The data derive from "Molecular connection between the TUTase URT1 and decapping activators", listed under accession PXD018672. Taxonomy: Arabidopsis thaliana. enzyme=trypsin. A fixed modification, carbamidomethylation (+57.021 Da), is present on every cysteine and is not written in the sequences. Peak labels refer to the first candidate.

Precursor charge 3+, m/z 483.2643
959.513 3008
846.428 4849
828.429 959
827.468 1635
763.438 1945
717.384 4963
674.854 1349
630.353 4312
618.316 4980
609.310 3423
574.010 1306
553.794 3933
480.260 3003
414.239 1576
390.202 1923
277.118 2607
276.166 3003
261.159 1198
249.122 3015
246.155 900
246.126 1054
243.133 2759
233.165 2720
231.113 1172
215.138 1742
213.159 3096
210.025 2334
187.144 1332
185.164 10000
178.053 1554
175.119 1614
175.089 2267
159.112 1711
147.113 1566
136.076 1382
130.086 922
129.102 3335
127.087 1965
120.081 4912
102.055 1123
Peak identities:
102.055  immonium E
120.081  immonium F
175.119  y1
185.164  a2
213.159  b2
215.138  LE-CO internal
233.165  FL-CO internal
243.133  LE internal
249.122  EF-CO internal
261.159  FL internal
276.166  y2
277.118  EF internal
390.202  LEF internal
480.260  y8²⁺
553.794  y9²⁺
609.310  y10-H2O²⁺
618.316  y10²⁺
630.353  y5
674.854  y11²⁺
717.384  y6
846.428  y7
959.513  y8
What it could be: {"VLEFLESPKETR": "99%"}
Modified residues: none
Molecular formula: C65H106N16O21
Theoretical neutral mass: 1446.7718 Da
Precursor error: -0.5 ppm
Bonds covered: 9 of 11